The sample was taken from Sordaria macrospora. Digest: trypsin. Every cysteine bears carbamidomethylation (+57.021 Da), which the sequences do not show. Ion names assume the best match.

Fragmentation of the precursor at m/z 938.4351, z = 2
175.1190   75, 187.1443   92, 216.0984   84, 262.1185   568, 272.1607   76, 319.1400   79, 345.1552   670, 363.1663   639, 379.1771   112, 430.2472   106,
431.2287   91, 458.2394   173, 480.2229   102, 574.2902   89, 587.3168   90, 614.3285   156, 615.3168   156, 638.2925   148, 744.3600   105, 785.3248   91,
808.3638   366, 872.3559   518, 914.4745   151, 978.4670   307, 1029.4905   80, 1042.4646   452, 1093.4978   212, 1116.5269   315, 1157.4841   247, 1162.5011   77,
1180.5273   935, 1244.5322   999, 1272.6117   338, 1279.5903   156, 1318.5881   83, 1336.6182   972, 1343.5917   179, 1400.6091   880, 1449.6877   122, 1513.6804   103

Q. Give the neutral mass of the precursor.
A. 1874.856 Da, i.e. (m/z − 1.00728) × 2.

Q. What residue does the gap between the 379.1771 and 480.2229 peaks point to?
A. A residue mass of 101.0477, that of threonine (T), matches the observed gap of 101.0458.

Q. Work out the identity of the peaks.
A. y1+ (175.1190); y3+ (379.1771); y4+ (480.2229); y6+ (638.2925); y7+ (785.3248); y8+ (872.3559); y10+ (1042.4646); y11+ (1157.4841); y12+ (1244.5322); y13+ (1343.5917); y14+ (1400.6091); y15+ (1513.6804); b2+ (262.1185); b3+ (363.1663); y6-CH4SO+ (574.2902); y8-CH4SO+ (808.3638); y10-CH4SO+ (978.4670); y11-CH4SO+ (1093.4978); y12-CH4SO+ (1180.5273); y13-CH4SO+ (1279.5903); y14-CH4SO+ (1336.6182); b3-H2O+ (345.1552); b4-H2O+ (458.2394); b6-H2O+ (614.3285); b6-NH3+ (615.3168); int(NT) (216.0984); int(TIG) (272.1607)

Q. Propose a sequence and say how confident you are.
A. FNTIGVSDGISM(+15.99)GTTGM(+15.99)R [99%]

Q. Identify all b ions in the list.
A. b2 and b3.

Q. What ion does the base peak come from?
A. m/z 1244.5322 is assigned as y12+, that is, the last 12 residues (SDGISMGTTGMR), charge 1+.

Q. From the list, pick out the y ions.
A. y1, y3, y4, y6, y7, y8, y10, y11, y12, y13, y14 and y15.